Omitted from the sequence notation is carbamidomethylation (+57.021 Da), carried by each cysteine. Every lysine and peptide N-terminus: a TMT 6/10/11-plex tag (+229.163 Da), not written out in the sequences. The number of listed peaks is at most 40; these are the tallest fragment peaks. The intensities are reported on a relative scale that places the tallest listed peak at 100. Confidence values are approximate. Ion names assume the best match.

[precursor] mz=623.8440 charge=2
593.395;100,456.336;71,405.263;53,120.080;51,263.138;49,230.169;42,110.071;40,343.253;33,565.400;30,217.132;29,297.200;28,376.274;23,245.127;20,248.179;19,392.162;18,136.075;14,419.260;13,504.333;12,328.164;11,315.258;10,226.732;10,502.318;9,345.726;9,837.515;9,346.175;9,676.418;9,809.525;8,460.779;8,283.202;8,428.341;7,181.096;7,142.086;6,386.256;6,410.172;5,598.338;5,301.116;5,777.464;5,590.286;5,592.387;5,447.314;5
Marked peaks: Imm-H 110.071, Imm-F 120.080, cleaved tag 230.169, y2-H2O 245.127, y2 263.138, a1 315.258, b1 343.253, b4^2+ 345.726, y3-CH4SO 346.175, y3-H2O 392.162, y3 410.172, b5^2+ 419.260, a2 428.341, b2 456.336, a3 565.400, y5-CH4SO 590.286, b3 593.395, a5 809.525, b5 837.515
Peptide candidates: {"LLHPFM[+15.9949]PF": "very high, 99%"}
Chemical formula: C59[13C]4H92N11[15N]O12S
Calculated monoisotopic mass: 1245.6783 Da
Share of listed intensity explained: 66%
Backbone bonds with an ion: 6 of 7
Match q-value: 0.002
Measured neutral mass: 1245.673 Da
Termini: one end was not made by the enzyme
Stretches of unproven order: P7-F8

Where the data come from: Origin (species): Arabidopsis thaliana. Recorded for this sample: material: whole seedlings. The peptides result from digestion with trypsin. Spectra were recorded on Q Exactive using HCD fragmentation.